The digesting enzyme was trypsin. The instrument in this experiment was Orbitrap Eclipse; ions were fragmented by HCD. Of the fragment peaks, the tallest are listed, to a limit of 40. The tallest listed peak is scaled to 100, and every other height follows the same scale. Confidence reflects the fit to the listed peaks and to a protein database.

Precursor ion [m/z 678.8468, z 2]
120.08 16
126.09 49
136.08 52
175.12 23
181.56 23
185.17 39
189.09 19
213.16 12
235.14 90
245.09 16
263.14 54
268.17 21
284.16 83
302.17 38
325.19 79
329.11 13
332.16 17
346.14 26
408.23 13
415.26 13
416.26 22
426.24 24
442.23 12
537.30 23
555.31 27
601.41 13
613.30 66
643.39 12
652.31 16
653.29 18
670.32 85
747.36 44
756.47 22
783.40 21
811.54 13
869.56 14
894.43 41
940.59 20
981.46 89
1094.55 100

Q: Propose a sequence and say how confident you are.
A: YVLSFSEDQIR
ID confidence: 0.99

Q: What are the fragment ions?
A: 175.12: y1+ | 416.26: y3+ | 747.36: y6+ | 894.43: y7+ | 981.46: y8+ | 1094.55: y9+ | 263.14: b2+ | 235.14: a2+ | 185.17: int(VL-CO) | 213.16: int(VL) | 120.08: immonium F | 136.08: immonium Y

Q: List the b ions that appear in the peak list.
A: b2.

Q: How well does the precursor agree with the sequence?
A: Against the calculated m/z of 678.8433, the error is +5.1 ppm.